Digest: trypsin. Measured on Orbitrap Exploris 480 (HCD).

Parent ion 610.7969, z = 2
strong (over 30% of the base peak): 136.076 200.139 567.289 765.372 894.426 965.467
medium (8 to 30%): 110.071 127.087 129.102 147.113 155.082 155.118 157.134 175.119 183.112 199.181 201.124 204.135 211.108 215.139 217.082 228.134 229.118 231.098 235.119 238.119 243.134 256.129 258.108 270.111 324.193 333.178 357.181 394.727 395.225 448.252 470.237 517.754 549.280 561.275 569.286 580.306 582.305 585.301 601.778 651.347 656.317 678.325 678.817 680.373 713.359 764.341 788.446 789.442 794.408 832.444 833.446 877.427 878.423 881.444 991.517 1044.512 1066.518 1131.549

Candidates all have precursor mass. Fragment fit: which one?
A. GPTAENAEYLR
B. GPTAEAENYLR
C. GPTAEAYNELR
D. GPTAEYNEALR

A, that is, GPTAENAEYLR. The counts of b and y ions that match are 8 for A, 6 for B, 6 for C and 6 for D.

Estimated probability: 0.99
Peak labels:
y1: 175.119
y4: 580.306
y5: 651.347
y7: 894.426
y8: 965.467
y9: 1066.518
b2: 155.082
b3: 256.129
b3-H2O: 238.119
a2: 127.087
a3: 228.134
Imm-Y: 136.076